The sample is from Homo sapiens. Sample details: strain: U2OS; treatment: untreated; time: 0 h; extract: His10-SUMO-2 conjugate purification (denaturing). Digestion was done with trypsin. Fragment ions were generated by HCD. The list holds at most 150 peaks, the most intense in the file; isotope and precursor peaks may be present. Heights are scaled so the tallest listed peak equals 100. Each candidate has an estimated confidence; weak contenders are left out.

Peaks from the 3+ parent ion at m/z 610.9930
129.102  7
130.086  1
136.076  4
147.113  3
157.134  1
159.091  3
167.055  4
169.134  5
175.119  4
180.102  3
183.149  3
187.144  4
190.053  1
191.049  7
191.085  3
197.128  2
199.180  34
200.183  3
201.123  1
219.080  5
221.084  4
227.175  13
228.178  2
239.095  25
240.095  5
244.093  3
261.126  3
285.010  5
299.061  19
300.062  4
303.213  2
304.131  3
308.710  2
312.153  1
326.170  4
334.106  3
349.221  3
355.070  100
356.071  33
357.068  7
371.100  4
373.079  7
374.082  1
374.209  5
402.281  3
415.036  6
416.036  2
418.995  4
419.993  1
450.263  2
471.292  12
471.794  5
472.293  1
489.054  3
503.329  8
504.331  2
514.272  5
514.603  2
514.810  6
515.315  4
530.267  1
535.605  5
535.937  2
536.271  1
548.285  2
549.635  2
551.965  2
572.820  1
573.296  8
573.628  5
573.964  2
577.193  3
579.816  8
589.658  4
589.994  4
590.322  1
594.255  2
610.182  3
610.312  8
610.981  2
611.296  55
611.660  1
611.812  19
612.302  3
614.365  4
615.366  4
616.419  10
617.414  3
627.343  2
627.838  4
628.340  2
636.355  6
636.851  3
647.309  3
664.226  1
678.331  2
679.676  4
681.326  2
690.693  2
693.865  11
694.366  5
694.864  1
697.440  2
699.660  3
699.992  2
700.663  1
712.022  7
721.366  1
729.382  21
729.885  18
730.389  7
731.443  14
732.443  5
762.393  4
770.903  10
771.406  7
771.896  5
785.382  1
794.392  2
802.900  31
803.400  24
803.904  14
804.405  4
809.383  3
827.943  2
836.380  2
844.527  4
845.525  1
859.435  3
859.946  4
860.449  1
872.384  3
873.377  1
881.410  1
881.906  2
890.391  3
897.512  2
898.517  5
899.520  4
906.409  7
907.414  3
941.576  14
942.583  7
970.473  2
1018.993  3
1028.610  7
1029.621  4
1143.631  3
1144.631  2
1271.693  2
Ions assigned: 147.113 y1, 303.213 y2, 402.281 y3, 503.329 y4, 616.419 y5, 308.710 y5++, 731.443 y6, 844.527 y7, 941.576 y8, 471.292 y8++, 1028.610 y9, 514.810 y9++, 1143.631 y10, 1271.693 y11, 636.355 y11++, 693.865 y12++, 729.382 y13++, 802.900 y14++, 535.605 y14+++, 859.435 y15++, 573.296 y15+++, 227.175 b2, 374.209 b3, 890.391 b8, 129.102 y1-H2O, 130.086 y1-NH3, 627.343 y11-H2O++, 627.838 y11-NH3++, 770.903 y14-CH4SO++, 794.392 y14-NH3++, 872.384 b8-H2O, 199.180 a2, 589.658 precursor-CH4SO+++, 326.170 int. PLD, 334.106 int. M[Oxidation]AD, 200.183 a2 13C, 228.178 b2 13C, 471.794 y8++ 13C, 472.293 y8++ 13C2, 504.331 y4 13C, 515.315 y9++ 13C, 535.937 y14+++ 13C, 536.271 y14+++ 13C2, 573.628 y15+++ 13C, 573.964 y15+++ 13C2, 589.994 precursor-CH4SO+++ 13C, 628.340 y11-NH3++ 13C, 636.851 y11++ 13C, 694.366 y12++ 13C, 694.864 y12++ 13C2, 729.885 y13++ 13C, 730.389 y13++ 13C2, 732.443 y6 13C, 771.406 y14-CH4SO++ 13C, 803.400 y14++ 13C, 803.904 y14++ 13C2, 804.405 y14++ 13C3, 845.525 y7 13C, 942.583 y8 13C, 1029.621 y9 13C, 1144.631 y10 13C
First choice: LLM[Oxidation]ADQDSPLDLTVRK, confident, 99%
Chemical formula: C78H135N21O27S | Explained intensity: 44% | Backbone bonds with an ion: 15 of 15 | Protein match: Ligand-dependent corepressor (LCOR, Q96JN0) | Location: 56-71 | Neutral mass: 1829.957 Da | Residues the ladder does not order: none